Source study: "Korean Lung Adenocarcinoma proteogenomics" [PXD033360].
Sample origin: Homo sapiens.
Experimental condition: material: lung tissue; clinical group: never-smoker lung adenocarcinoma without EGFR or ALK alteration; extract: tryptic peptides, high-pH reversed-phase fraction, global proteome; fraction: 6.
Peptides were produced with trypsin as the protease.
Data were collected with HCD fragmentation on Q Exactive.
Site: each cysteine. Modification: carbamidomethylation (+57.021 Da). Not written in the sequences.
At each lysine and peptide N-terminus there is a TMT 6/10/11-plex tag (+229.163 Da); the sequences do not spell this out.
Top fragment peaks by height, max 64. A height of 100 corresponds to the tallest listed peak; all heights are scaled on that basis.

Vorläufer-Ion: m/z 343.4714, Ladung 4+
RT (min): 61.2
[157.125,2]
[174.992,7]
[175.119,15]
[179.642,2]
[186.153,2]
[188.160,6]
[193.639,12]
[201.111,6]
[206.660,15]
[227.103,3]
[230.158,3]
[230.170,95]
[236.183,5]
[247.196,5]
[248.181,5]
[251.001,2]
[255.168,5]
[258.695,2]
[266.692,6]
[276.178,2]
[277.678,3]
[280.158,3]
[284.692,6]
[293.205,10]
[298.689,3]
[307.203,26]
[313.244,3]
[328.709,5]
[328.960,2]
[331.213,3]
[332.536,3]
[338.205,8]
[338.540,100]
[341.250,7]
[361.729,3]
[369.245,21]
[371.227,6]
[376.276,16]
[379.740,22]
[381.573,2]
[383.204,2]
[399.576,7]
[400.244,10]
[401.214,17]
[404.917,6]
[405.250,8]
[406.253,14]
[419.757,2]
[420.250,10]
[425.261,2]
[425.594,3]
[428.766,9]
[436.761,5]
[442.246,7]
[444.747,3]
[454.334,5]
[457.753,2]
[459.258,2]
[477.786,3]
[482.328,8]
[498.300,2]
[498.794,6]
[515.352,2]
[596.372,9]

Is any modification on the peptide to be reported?
Negative.

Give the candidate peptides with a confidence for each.
RLNPERK
Certainty: 0.99

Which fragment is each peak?
376.276	y1
266.692	y2²⁺
331.213	y3²⁺
379.740	y4²⁺
436.761	y5²⁺
193.639	b1²⁺
307.203	b3²⁺
420.250	b5²⁺
498.300	b6²⁺
332.536	b6³⁺
515.352	y2-NH3
371.227	y4-NH3²⁺
482.328	b2-NH3
596.372	b3-NH3
298.689	b3-NH3²⁺
383.204	internal PER
230.170	intact tag

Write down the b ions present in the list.
b1, b3, b5 and b6.

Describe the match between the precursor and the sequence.
Since the calculated m/z is 343.4713, the error works out to +0.4 ppm.